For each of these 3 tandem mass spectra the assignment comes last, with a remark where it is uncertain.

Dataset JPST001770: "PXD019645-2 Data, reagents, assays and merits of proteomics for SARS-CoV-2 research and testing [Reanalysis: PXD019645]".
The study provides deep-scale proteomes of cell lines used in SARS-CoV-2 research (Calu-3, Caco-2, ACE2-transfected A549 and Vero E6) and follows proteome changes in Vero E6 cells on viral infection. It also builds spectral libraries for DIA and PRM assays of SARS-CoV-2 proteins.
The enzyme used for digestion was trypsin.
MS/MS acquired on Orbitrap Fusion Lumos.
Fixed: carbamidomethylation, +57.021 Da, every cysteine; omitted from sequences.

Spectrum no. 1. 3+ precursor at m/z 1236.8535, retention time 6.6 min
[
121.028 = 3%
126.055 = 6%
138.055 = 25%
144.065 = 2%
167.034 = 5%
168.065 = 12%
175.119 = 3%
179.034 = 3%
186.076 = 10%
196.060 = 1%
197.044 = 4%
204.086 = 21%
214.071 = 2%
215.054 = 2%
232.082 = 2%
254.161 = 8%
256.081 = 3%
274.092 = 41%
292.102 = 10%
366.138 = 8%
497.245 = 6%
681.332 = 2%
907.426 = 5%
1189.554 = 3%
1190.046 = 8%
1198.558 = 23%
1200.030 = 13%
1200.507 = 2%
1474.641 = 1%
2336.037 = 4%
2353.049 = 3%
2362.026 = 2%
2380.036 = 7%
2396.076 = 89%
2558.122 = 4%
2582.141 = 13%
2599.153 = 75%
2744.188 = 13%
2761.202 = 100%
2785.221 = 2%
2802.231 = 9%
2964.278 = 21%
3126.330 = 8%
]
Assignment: unassigned

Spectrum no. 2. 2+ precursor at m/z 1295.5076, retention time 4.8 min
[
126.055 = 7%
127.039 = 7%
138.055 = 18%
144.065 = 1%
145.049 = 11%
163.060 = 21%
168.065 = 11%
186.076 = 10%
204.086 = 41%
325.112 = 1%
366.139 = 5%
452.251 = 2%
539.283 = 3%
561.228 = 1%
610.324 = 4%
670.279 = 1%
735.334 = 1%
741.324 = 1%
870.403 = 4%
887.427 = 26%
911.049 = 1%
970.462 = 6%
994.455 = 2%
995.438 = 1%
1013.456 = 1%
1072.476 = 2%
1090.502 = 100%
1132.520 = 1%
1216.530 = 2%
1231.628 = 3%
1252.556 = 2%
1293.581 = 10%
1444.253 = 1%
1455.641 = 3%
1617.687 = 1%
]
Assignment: YN[Glycan:HexNAc2Hex8]ASSFAK (prob. 90%)
Mods: an N-glycan of composition HexNAc2Hex8 on N2
Peak annotations: 138.055 oxonium HexNAc fragment, 144.065 oxonium HexNAc fragment, 168.065 oxonium HexNAc-2H2O, 186.076 oxonium HexNAc-H2O, 204.086 oxonium HexNAc, 366.139 oxonium HexHexNAc, 452.251 y4, 539.283 y5, 610.324 y6, 670.279 b6, 741.324 b7, 887.427 Y0, 1090.502 Y1, 1293.581 Y2, 1455.641 Y3, 1617.687 Y4

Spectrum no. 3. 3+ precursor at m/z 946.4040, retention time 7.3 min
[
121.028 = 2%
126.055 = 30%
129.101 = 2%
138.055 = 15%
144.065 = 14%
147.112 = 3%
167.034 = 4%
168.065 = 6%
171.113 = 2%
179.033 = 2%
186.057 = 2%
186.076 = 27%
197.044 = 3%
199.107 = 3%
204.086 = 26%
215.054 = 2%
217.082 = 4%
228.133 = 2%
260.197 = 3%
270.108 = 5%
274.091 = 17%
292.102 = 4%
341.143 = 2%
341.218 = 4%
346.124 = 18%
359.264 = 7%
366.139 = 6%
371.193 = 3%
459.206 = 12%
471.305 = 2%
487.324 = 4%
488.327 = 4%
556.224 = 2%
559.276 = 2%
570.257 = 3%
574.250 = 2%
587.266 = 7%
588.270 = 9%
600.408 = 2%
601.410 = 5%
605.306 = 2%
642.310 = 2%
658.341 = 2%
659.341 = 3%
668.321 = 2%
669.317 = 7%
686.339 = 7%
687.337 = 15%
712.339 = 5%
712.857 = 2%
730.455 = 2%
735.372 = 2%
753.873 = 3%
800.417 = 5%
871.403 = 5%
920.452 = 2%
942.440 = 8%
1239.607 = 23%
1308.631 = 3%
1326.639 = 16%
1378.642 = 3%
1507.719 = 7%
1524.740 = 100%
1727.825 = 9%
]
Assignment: TPSPTVAHESNWAK plus O-linked sugar of composition HexNAc2Hex2NeuAc2 (+1312.455 Da), site not determined (prob. 90%)
Peak annotations: 129.101 y1-H2O, 138.055 oxonium HexNAc fragment, 144.065 oxonium HexNAc fragment, 147.112 y1, 168.065 oxonium HexNAc-2H2O, 171.113 a2, 186.076 oxonium HexNAc-H2O, 199.107 b2, 204.086 oxonium HexNAc, 217.082 int(ES), 274.091 oxonium NeuAc-H2O, 292.102 oxonium NeuAc, 366.139 oxonium HexHexNAc, 588.270 y5-NH3, 605.306 y5, 871.403 y7, 920.452 b9, 942.440 y8, 1239.607 y11, 1308.631 y12-H2O, 1326.639 y12, 1378.642 b13, 1524.740 Y0, 1727.825 Y1